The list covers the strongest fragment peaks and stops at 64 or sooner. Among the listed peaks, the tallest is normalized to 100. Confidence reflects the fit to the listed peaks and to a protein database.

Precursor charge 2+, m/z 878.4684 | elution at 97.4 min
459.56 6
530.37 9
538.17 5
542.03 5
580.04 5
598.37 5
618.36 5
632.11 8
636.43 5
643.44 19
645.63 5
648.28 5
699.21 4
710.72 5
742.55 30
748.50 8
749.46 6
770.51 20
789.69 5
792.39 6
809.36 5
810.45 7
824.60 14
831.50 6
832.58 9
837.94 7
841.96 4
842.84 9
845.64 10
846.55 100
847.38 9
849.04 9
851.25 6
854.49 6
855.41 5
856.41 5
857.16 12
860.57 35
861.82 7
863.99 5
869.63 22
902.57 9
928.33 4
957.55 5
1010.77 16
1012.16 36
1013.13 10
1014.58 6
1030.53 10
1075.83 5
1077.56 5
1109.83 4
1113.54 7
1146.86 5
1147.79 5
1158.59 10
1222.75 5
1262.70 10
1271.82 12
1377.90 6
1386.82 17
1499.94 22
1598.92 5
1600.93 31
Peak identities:
598.37  y5
854.49  y7
1014.58  y8
1113.54  y9
530.37  b3
643.44  b4
742.55  b5
902.57  b6
1030.53  b7
1158.59  b8
1271.82  b9
1386.82  b10
1499.94  b11
1600.93  b12
869.63  prec-H2O(2+)
Peptide matches:
1) (tmt)-TQAIVC(cam)QQLDLTH - secure
Error: +2.0 ppm
Source protein: ATP-binding cassette sub-family E member 1 (ABCE1, P61221)
Organism: Homo sapiens
Precursor neutral mass: 1754.922 Da
Termini: one end was not made by the enzyme
Residues the ladder does not order: T1-A3

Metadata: Derived from Homo sapiens. Experimental condition: run type: fraction series; strain: Jurkat; material: cells; health: T-cell acute lymphoblastic leukemia cell line; time: 4 hours; tmt channels: vehicle (DMSO) x3, ALV1 1 µM, ALV2 1 µM; fraction: 20. The peptides result from digestion with trypsin. Which instrument and fragmentation? Orbitrap Fusion Lumos and CID. Low-resolution MS/MS; allow 0.5 m/z on fragment masses.